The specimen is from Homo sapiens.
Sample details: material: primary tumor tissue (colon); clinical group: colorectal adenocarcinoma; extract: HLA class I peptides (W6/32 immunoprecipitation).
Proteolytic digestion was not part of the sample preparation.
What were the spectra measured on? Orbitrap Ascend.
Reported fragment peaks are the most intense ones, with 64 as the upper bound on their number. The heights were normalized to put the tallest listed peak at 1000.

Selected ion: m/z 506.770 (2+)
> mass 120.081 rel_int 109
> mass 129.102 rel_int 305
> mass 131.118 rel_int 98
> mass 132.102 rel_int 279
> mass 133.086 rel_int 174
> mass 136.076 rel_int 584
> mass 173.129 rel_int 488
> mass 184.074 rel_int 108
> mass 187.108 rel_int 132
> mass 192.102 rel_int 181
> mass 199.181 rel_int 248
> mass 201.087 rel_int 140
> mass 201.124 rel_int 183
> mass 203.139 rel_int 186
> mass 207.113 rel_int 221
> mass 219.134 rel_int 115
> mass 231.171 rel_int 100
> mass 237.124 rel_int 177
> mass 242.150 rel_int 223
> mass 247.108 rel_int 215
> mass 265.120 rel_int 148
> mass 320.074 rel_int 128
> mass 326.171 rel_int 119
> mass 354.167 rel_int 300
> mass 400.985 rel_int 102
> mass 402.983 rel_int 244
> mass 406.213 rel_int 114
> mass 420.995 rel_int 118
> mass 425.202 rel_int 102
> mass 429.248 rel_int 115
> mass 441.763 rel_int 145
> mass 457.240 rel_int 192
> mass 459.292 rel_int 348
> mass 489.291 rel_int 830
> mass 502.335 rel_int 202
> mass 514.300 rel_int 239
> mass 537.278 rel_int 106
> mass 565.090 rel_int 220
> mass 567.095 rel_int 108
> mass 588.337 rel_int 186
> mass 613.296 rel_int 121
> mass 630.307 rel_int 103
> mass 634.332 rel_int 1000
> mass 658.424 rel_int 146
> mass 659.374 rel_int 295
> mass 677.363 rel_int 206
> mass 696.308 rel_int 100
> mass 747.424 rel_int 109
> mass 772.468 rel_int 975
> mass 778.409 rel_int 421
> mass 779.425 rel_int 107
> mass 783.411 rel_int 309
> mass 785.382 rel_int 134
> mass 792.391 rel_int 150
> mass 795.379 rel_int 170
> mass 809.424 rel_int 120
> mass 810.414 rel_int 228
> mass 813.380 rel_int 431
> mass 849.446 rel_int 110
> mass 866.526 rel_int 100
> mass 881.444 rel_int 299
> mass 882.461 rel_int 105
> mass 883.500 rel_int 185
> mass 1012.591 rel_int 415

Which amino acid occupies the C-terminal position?
Leucine or isoleucine, symbol L/I.

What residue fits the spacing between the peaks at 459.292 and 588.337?
The distance between the peaks is 129.045, which fits the residue mass of glutamate (E), 129.043.

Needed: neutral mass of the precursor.
A neutral mass of 1011.525 Da follows from (m/z − 1.00728) × 2.

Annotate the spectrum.
  772.468 y7
  459.292 y4
  354.167 b3
  881.444 b8
  659.374 y6
  132.102 y1
  810.414 b7
  457.240 int(AEKQ)
  588.337 y5
  203.139 y2
  883.500 y8-H2O
  792.391 b7-H2O
  326.171 a3
  425.202 b4

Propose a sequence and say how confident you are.
[-17.0265]-QEIAEKQAL
P(correct): 99%
Runners-up: none

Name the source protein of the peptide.
Outer kinetochore KNL1 complex subunit KNL1 (KNL1, Q8NG31), residues 1235 to 1243.

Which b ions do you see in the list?
b3, b4, b7 and b8.